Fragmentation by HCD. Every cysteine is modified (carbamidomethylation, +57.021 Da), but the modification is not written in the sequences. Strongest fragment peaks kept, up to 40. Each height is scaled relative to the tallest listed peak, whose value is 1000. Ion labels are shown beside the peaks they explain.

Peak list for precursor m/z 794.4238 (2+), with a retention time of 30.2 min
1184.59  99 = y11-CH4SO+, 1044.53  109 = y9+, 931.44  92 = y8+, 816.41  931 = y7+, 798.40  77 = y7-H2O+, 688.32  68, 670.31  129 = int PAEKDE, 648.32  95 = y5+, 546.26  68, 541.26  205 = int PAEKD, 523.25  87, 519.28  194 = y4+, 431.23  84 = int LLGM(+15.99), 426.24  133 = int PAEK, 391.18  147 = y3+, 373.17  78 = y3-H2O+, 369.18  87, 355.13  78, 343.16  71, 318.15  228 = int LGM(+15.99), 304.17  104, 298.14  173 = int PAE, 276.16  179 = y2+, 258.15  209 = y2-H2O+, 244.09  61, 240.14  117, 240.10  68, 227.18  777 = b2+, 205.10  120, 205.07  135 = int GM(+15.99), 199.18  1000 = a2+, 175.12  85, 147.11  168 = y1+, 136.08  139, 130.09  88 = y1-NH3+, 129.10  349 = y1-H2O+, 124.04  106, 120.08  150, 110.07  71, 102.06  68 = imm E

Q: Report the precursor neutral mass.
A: It is 1586.833 Da, since (m/z − 1.00728) × 2 gives that value.

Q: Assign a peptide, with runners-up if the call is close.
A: ILLGM(+15.99)LDPAEKDEK (0.99)

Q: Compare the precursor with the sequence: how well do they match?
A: The mass error is +6.6 ppm, as the calculated m/z is 794.4186.

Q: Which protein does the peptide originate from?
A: Peroxiredoxin-6 (PRDX6, P30041), residues 112 to 125.

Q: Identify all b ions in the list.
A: b2.

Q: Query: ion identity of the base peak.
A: Peak at m/z 199.18, assigned a2+: the first 2 residues (IL), charge 1+, minus CO.